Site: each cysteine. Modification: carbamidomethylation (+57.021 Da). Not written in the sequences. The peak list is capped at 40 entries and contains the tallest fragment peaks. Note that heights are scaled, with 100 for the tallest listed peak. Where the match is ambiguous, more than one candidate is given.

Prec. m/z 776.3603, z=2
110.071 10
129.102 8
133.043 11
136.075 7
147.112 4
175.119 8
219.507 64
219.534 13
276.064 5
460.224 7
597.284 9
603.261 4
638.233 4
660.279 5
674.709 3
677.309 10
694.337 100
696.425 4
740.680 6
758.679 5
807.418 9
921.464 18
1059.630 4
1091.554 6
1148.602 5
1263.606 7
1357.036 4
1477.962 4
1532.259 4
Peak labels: 694.34 (y6), 921.46 (y8), 133.04 (imm(C(cam))), 110.07 (imm(H)), 677.31 (y6-NH3), 597.28 (y5), 807.42 (y7), 175.12 (y1), 460.22 (y4), 1263.61 (y12), 1091.55 (y10), 276.06 (internal-CD), 1148.60 (y11)
Matches:
#1 GACDGGLNIPHGNNR (prob. 0.99)
PTMs: only the fixed ones
Elemental formula: C61H98N24O22S
Calculated monoisotopic mass: 1550.7008 Da
Explained intensity: 59%
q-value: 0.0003
Species: Plasmodium falciparum
Observed mass: 1550.706 Da

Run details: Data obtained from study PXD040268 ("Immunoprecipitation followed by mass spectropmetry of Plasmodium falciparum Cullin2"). The sample was taken from Plasmodium falciparum 3D7. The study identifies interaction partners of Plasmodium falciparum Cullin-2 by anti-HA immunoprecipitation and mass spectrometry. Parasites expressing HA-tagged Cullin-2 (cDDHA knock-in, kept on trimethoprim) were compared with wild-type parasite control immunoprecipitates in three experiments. The sample: material: asexual blood-stage parasites (saponin-isolated); genotype: PfCullin-2-cDDHA knock-in (HA-tagged); treatment: bait PfCullin-2-HA; extract: anti-HA immunoprecipitate. Digestion enzyme: trypsin. Note that the data were acquired on Q Exactive HF with HCD fragmentation.